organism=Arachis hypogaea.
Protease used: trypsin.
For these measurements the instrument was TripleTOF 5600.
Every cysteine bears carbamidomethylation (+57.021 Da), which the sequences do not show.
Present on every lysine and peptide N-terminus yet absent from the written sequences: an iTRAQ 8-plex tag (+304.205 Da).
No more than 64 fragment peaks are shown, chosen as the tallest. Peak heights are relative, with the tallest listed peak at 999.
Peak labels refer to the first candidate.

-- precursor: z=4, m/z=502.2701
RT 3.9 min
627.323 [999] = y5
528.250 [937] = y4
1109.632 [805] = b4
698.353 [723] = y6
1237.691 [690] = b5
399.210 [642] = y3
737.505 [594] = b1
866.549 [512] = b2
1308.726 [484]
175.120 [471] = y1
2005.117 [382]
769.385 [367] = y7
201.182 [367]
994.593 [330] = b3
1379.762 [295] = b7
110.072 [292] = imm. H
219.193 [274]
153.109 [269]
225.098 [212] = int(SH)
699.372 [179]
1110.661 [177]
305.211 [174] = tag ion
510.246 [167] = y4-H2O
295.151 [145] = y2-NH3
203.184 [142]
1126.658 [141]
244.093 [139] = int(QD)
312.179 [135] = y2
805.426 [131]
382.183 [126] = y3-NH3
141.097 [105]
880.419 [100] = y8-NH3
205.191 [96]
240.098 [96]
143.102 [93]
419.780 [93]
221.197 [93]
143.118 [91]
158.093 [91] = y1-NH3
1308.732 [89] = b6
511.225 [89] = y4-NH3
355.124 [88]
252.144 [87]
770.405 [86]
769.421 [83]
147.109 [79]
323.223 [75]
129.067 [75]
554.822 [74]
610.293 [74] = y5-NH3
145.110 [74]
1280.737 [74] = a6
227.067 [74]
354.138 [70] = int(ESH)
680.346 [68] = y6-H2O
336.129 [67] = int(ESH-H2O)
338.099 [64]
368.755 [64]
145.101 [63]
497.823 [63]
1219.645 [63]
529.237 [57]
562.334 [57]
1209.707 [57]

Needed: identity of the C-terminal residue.
Arginine, symbol R.

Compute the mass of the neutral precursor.
2005.051 Da, obtained as 4 × (m/z − 1.00728).

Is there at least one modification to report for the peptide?
Modifications to report: none.

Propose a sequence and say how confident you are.
1) KEQDQAAVESHR [0.99]

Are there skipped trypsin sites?
The missed-cleavage count is 1, with no cut after K1.

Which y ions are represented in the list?
y1, y2, y3, y4, y5, y6 and y7.

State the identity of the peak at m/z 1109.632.
m/z 1109.632 = b4; the first 4 residues (KEQD), charge 1+.

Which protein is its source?
acetyl-CoA C-acyltransferase (PKT, A0A0R4UXQ1), residues 213 to 224 (not unique: other genes encoding it, 2).